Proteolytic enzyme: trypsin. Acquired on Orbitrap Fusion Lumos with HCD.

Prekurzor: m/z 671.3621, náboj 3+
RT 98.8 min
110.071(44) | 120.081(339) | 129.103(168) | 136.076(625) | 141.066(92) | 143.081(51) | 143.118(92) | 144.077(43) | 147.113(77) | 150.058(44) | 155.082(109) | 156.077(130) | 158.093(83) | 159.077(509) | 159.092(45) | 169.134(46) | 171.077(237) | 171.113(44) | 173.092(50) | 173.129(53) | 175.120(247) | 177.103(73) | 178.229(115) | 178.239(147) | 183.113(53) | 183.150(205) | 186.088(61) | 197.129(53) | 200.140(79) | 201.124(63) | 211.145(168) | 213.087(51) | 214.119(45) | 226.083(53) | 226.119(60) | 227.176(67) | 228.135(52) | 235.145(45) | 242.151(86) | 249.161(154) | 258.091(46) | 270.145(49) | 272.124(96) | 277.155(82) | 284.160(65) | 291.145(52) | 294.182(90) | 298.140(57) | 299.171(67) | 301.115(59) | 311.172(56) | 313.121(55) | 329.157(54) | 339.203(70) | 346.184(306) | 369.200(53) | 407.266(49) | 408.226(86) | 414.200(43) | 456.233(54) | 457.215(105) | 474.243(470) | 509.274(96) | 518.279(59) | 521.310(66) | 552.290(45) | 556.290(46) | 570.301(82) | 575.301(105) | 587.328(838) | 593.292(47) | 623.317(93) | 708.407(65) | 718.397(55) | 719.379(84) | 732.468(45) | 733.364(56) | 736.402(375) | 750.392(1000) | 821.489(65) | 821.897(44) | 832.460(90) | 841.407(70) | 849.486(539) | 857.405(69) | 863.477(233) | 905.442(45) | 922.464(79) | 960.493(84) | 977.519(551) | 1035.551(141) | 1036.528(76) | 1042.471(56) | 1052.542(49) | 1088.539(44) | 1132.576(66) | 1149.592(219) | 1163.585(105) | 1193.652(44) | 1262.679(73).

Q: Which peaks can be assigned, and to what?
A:
175.120,y1+ +R
346.184,y3+ +GN
474.243,y4+ +Q
587.328,y5+ +L
750.392,y6+ +Y
863.477,y7+ +L
977.519,y8+ +N
1163.585,y9+ +E[+57.0215]
211.145,b2+ +IP
407.266,b4+ +PV
521.310,b5+ +N
736.402,b7+ +TN
849.486,b8+ +L
1035.551,b9+ +E[+57.0215]
1149.592,b10+ +N
1262.679,b11+ +L
158.093,y1-NH3+
329.157,y3-NH3+
456.233,y4-H2O+
457.215,y4-NH3+
570.301,y5-NH3+
733.364,y6-NH3+
960.493,y8-NH3+
718.397,b7-H2O+
719.379,b7-NH3+
832.460,b8-NH3+
1132.576,b10-NH3+
183.150,a2+
708.407,a7+
821.489,a8+
169.134,internal PV-CO
186.088,internal QG
197.129,internal PV
200.140,internal NL-CO
214.119,internal VN
228.135,internal NL
242.151,internal LQ
249.161,internal LY-CO
277.155,internal LY
294.182,internal PPV
299.171,internal LQG
301.115,internal E[+57.0215]N
311.172,internal PVN
408.226,internal PPVN
414.200,internal NLE[+57.0215]
509.274,internal PPVNT
623.317,internal PPVNTN
136.076,imm(Y)

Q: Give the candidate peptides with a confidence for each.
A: {"IPPVNTNLE[+57.0215]NLYLQGNR": "90%"}